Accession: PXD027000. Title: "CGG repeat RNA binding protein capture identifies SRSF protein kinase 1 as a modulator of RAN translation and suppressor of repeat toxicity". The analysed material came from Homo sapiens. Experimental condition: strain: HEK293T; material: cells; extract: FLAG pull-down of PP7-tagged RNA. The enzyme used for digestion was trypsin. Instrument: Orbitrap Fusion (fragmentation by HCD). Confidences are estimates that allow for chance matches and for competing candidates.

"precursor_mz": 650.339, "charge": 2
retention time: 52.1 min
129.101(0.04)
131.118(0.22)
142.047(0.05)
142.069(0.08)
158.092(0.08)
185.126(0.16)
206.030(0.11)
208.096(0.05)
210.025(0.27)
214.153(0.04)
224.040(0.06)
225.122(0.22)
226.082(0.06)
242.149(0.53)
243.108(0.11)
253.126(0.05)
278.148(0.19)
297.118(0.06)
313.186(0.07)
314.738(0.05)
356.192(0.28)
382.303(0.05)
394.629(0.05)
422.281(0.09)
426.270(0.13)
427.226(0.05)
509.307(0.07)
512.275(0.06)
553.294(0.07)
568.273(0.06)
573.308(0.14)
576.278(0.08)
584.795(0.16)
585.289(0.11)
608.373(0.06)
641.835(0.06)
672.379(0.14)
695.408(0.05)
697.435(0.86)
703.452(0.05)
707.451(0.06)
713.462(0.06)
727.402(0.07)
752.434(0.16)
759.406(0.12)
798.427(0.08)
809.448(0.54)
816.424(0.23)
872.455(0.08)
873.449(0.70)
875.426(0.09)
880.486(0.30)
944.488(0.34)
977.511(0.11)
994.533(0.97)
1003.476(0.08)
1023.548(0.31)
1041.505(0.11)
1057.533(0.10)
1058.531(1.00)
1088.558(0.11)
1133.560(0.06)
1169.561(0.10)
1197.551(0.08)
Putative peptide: IQNAGGSVM(ox)IQR(+10) (very strong, 99%)
Chemical formula: C46[13C]6H92N14[15N]4O18S | Theoretical neutral mass: 1298.6640 Da | Cleavages seen: 10 of 11 | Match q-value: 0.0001
What each peak is: 185.126 -> y1, 214.153 -> a2, 225.122 -> b2-17, 242.149 -> b2, 243.108 -> internal-QN, 313.186 -> y2, 356.192 -> b3, 426.270 -> y3, 427.226 -> b4, 509.307 -> y4-64, 573.308 -> y4, 584.795 -> y11-18^2+, 585.289 -> y11-17^2+, 608.373 -> y5-64, 641.835 -> prec-17^2+, 672.379 -> y5, 695.408 -> y6-64, 752.434 -> y7-64, 759.406 -> y6, 798.427 -> y7-18, 809.448 -> y8-64, 816.424 -> y7, 873.449 -> y8, 880.486 -> y9-64, 944.488 -> y9, 994.533 -> y10-64, 1041.505 -> y10-17, 1058.531 -> y10, 1169.561 -> y11-17